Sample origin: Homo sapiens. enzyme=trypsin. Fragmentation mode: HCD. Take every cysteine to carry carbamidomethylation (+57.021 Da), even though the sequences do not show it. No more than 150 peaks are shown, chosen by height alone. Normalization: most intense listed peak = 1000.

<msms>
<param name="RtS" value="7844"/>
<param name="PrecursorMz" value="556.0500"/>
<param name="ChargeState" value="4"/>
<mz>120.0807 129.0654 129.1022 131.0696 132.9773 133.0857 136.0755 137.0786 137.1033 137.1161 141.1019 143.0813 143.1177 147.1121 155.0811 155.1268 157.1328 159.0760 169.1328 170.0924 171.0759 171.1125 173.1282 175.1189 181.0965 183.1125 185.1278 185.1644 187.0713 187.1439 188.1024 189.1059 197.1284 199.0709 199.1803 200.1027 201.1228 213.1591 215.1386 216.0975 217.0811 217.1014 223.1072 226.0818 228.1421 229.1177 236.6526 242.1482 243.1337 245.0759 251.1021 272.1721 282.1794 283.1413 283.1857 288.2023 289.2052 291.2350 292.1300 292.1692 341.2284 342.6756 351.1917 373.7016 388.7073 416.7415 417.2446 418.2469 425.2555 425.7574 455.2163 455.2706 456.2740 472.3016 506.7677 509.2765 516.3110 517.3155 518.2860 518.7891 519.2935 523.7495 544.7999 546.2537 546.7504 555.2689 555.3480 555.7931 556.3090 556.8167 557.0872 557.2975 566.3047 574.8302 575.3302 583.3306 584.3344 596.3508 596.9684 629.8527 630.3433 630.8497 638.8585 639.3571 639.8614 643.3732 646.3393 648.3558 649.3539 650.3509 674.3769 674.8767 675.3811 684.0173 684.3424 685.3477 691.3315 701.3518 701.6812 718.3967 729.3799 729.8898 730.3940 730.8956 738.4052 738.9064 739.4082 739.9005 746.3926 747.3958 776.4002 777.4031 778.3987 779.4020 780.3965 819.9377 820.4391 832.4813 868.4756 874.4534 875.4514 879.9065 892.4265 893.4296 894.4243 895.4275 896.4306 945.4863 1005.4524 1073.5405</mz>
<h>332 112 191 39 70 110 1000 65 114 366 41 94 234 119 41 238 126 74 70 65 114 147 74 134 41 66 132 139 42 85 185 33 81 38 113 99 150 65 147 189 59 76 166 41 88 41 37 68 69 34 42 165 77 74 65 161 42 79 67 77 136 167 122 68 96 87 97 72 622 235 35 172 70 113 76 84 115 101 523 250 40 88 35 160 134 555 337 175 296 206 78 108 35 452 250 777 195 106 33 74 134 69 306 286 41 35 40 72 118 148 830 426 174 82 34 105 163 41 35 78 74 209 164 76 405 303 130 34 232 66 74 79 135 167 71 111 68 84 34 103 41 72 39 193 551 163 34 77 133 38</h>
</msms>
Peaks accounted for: 136.0755: immonium Y | 137.0786: immonium Y M+1 | 143.1177: internal-LG-CO | 155.0811: internal-PG | 157.1328: internal-AL-CO | 159.0760: internal-GE-CO | 171.1125: internal-LG | 175.1189: y1 | 185.1278: internal-AL | 187.0713: internal-GE | 200.1027: internal-QA | 228.1421: b2 | 242.1482: internal-QL | 272.1721: y2 | 292.1300: internal-QY | 292.1692: b5^2+ | 341.2284: b3 | 373.7016: b6^2+ | 416.7415: y8-NH3^2+ | 425.2555: y8^2+ | 425.7574: y8^2+ M+1 | 455.2706: b4 | 456.2740: b4 M+1 | 509.2765: y10-H2O^2+ | 518.2860: y10^2+ | 518.7891: y10^2+ M+1 | 519.2935: y10^2+ M+2 | 566.3047: b5-NH3 | 574.8302: y11^2+ | 575.3302: y11^2+ M+1 | 583.3306: b5 | 584.3344: b5 M+1 | 596.3508: y6 | 629.8527: y12-H2O^2+ | 630.3433: y12-NH3^2+ | 630.8497: y12-NH3^2+ M+1 | 638.8585: y12^2+ | 639.3571: y12^2+ M+1 | 639.8614: y12^2+ M+2 | 674.3769: y13^2+ | 674.8767: y13^2+ M+1 | 675.3811: y13^2+ M+2 | 718.3967: a6 | 729.8898: y14-NH3^2+ | 730.3940: y14-NH3^2+ M+1 | 730.8956: y14-NH3^2+ M+2 | 738.4052: y14^2+ | 738.9064: y14^2+ M+1 | 739.4082: y14^2+ M+2 | 746.3926: b6 | 747.3958: b6 M+1 | 819.9377: y15^2+ | 820.4391: y15^2+ M+1 | 832.4813: y8-NH3 | 874.4534: b7 | 875.4514: b7 M+1 | 945.4863: b8 | 1073.5405: b9
Candidate: RALNQYQAQLGEPRPGLGPR
Reliability: 90%
Could also be: none found
PTMs: none; Calculated mass: 2220.1876 Da; Precursor error: -7.5 ppm; Backbone bonds with an ion: 13 of 19; Species: Homo sapiens